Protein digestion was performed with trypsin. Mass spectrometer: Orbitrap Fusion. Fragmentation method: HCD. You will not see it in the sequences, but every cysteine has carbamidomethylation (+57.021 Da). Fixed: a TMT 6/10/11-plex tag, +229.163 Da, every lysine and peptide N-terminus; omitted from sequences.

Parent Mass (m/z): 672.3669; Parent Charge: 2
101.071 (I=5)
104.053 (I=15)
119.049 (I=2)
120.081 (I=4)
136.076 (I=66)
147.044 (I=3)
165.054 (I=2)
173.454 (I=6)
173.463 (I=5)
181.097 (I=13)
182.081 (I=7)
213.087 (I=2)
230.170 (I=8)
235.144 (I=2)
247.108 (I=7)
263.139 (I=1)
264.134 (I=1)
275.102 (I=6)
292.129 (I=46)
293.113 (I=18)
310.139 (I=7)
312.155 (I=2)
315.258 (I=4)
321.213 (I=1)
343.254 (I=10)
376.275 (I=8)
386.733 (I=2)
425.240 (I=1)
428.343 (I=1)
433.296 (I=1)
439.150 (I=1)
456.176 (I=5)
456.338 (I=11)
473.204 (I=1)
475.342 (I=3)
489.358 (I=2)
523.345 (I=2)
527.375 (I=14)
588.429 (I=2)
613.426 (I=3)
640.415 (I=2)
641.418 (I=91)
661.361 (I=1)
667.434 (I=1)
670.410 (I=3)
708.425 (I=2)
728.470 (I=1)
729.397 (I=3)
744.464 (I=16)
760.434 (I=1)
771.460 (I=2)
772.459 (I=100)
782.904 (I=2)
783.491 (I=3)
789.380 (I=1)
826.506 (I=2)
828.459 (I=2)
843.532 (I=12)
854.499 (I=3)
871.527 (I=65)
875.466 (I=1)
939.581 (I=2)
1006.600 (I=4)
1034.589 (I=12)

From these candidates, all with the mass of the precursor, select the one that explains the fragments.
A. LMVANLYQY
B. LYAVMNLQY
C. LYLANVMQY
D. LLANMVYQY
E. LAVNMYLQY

The peptide is LLANMVYQY (D).

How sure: very high, 99%
Peak labels: b5 at 772.46; b4 at 641.42; imm. Y at 136.08; b6 at 871.53; y2-H2O at 292.13; y2-NH3 at 293.11; a5 at 744.46; imm. M at 104.05; b3 at 527.38; b7 at 1034.59; a6 at 843.53; b2 at 456.34; b1 at 343.25; whole tag at 230.17; y2 at 310.14; y1 at 182.08; imm. Q at 101.07; y3-NH3 at 456.18; a7 at 1006.60; a1 at 315.26; a4 at 613.43; b6-NH3 at 854.50; internal VY-CO at 235.14; internal VY at 263.14; a2 at 428.34; y3 at 473.20